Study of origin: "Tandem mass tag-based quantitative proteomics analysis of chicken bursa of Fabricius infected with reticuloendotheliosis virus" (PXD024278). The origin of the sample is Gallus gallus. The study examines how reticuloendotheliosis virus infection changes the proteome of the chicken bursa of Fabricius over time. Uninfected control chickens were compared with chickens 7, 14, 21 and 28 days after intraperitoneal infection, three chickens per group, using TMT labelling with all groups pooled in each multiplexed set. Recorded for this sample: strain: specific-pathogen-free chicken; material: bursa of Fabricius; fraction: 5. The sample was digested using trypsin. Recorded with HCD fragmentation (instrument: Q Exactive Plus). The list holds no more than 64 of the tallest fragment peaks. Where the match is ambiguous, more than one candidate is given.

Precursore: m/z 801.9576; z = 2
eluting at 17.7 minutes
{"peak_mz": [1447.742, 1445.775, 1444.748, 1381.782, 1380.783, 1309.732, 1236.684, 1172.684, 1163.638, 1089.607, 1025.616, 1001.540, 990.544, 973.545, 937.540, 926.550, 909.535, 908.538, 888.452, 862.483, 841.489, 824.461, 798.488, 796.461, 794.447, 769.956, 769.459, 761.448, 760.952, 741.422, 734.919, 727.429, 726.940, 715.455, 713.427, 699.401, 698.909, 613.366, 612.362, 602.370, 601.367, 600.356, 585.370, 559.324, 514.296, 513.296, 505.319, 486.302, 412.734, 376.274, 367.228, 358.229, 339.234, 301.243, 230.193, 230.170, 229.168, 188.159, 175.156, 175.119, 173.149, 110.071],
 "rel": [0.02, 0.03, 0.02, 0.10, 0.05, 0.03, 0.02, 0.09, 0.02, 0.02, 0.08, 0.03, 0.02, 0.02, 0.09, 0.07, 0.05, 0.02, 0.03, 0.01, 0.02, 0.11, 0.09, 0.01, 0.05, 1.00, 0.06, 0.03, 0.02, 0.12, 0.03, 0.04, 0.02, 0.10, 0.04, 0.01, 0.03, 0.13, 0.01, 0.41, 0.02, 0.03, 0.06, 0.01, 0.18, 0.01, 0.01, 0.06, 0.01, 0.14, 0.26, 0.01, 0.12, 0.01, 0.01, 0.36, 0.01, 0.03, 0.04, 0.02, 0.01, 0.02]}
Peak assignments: y1 +K[TMT6plex] (376.274), y2 +E (505.319), y3 +P (602.370), y4 +L (715.455), y4++ (358.229), y5 +M[Oxidation] (862.483), y6 +Q (990.544), y7 +V (1089.607), y8 +F (1236.684), b1 +[TMT6plex]-H (367.228), b2 +F (514.296), b3 +V (613.366), b4 +Q (741.422), b5 +M[Oxidation] (888.452), b6 +L (1001.540), y5-CH4SO (798.488), y6-CH4SO (926.550), y7-CH4SO (1025.616), y8-CH4SO (1172.684), b5-CH4SO (824.461), b6-CH4SO (937.540), b8-CH4SO (1163.638), a1 (339.234), a2 (486.302), a3 (585.370), a4 (713.427), a6 (973.545), precursor-CH4SO++ (769.956), imm H (110.071), cleaved tag (230.170)
Suggested sequence: [TMT6plex]-HFVQM[Oxidation]LPEK[TMT6plex]
Match probability: 99%
Theoretical neutral mass: 1601.9005 Da; Mass error: +0.1 ppm; Cleavages seen: 8 of 8; Organism: Gallus gallus; Observed mass: 1601.901 Da